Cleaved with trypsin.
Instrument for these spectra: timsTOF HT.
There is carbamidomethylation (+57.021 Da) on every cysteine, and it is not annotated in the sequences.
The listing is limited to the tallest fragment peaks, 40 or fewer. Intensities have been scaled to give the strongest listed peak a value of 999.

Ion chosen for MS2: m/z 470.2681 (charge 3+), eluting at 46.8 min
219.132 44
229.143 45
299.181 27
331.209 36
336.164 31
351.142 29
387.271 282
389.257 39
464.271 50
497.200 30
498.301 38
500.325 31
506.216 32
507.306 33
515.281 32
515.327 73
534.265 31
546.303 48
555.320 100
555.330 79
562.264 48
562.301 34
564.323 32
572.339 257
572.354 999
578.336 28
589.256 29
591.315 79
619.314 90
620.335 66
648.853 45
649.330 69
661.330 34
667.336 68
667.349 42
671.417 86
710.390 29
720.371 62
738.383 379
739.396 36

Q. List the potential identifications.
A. FKLYN(deam)AVGQLVR, 98%

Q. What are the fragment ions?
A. {"387.271": "y(3)", "389.257": "b(3)", "464.271": "parent-H2O^3+", "498.301": "y(4)-NH3", "515.327": "y(4)", "555.320": "y(5)-NH3", "572.354": "y(5)", "649.330": "b(5)-H2O", "667.349": "b(5)", "671.417": "y(6)", "710.390": "a(6)", "720.371": "b(6)-H2O", "738.383": "b(6)"}

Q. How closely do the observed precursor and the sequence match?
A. Against the calculated m/z of 470.2698, the error is -3.5 ppm.

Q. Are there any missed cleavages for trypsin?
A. Missed cleavage count: 1; located after K2.

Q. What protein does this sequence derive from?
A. T9SS C-terminal target domain-containing protein (D1632_15930, A0A3M7L8W7), residues 919 to 930.